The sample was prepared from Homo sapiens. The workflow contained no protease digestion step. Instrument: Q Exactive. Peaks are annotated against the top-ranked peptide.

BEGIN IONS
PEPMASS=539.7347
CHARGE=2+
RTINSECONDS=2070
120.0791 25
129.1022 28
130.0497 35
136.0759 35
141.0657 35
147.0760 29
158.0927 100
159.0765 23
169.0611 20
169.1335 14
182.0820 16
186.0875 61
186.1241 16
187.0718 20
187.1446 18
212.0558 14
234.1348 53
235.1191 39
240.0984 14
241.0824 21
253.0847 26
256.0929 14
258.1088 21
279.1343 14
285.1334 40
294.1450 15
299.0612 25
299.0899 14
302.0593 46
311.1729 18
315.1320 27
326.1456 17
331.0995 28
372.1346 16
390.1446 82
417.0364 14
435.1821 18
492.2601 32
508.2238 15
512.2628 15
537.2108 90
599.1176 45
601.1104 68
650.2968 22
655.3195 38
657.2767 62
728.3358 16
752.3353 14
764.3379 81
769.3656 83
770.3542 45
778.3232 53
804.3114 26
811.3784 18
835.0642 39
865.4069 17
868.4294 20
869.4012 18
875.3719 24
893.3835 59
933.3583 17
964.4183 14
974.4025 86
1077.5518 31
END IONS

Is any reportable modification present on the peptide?
Yes. Modification list: oxidation on M9.

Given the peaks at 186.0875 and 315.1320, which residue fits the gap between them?
They sit 129.0445 apart, and that matches glutamate (E) (residue mass 129.0426).

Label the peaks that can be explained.
253.08 [y2]; 390.14 [y3]; 537.21 [y4]; 650.30 [y5]; 764.34 [y6]; 893.38 [y7]; 964.42 [y8]; 186.09 [b2]; 315.13 [b3]; 326.15 [y3-CH4SO]; 372.13 [y3-H2O]; 875.37 [y7-H2O]; 169.06 [b2-NH3]; 158.09 [a2]; 512.26 [NIFH internal]; 120.08 [Imm-F]

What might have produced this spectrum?
NAENIFHSM(ox)
Estimated probability: 99%
Further peaks fit a co-eluting peptide: NPVNYGRPY, 2+, precursor 540.27. Ions: 182.08 [y1]; 279.13 [y2]; 311.17 [b3]; 492.26 [y4]; 655.32 [y5]; 769.37 [y6]; 868.43 [y7]